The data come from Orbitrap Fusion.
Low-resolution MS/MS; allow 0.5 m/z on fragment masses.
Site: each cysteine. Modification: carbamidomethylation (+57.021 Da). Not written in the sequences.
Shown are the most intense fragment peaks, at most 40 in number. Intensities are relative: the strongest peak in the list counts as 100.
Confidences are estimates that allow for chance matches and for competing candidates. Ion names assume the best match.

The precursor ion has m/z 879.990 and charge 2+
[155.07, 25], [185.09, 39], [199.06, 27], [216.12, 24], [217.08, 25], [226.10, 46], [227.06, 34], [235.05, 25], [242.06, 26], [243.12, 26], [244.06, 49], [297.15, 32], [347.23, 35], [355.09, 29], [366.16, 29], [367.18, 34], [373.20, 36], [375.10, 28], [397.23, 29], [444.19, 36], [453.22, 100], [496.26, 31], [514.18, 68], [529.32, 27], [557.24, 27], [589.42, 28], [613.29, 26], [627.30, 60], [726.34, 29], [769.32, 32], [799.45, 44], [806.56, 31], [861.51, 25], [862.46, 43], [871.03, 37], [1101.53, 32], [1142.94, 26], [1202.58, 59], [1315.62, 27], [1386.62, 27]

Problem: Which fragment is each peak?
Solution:
- 155.07: y1 +K[Label:13C(6)15N(2)]
- 453.22: y4 +PSN
- 589.42: y5 +K[Label:13C(6)15N(2)]
- 799.45: y7 +PL
- 1101.53: y10 +SNT
- 1202.58: y11 +T
- 1315.62: y12 +L
- 806.56: y15 2+ +PQA
- 373.20: b3 +FPQ
- 444.19: b4 +A
- 557.24: b5 +L
- 355.09: b3-H2O
- 217.08: a2
- 529.32: a5
- 1386.62: y13 or b13-NH3
- 871.03: p-H2O 2+

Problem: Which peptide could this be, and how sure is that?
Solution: FPQALTSNTPLK[Label:13C(6)15N(2)]PSNK[Label:13C(6)15N(2)]
Probability correct: 99%